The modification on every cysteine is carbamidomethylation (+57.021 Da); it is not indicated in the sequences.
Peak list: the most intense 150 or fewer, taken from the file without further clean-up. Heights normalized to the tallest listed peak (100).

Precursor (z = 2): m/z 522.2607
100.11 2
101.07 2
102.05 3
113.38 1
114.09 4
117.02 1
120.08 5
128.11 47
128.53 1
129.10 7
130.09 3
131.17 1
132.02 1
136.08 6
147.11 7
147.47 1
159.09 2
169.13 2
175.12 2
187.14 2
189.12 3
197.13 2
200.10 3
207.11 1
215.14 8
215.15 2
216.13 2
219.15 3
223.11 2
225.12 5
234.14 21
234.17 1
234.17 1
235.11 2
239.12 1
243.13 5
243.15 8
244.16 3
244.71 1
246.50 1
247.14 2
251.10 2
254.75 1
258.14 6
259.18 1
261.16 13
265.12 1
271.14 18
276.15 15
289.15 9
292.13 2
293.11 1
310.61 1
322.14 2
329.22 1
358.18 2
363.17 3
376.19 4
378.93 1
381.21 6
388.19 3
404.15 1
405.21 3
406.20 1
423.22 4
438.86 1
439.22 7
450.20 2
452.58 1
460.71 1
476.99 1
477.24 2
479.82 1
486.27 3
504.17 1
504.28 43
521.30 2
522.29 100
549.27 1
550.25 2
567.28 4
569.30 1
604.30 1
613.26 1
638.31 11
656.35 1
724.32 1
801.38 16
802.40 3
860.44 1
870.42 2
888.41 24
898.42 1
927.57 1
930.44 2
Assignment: [Acetyl]-ISYAQYEK - 90%
Modified residues: acetylation on the N-terminus
Monoisotopic mass: 1042.4971 Da
Species: Homo sapiens
Precursor neutral mass: 1042.507 Da
Residues whose order the peaks leave open: none
Ions assigned: y1 at 147.11 | y2 at 276.15 | y3 at 439.22 | y4 at 567.28 | y5 at 638.31 | y6 at 801.38 | y7 at 888.41 | b3 at 406.20 | b4 at 477.24 | y1-H2O at 129.10 | y1-NH3 at 130.09 | y2-H2O at 258.14 | y4-H2O at 549.27 | y4-NH3 at 550.25 | b2-H2O at 225.12 | b3-H2O at 388.19 | a1 at 128.11 | a2 at 215.14 | int(AQ) at 200.10 | int(YA-CO) at 207.11 | int(SY-CO) at 223.11 | int(YA) at 235.11 | int(SY) at 251.10 | int(YE-CO) at 265.12 | int(QY) at 292.13 | int(YE) at 293.11 | int(SYA) at 322.14 | int(YAQ) at 363.17 | int(SYAQ) at 450.20 | immonium Q at 101.07 | immonium E at 102.05 | immonium Y at 136.08

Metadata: Taxon: Homo sapiens. Digestion protease: trypsin. Fragmentation was done with HCD.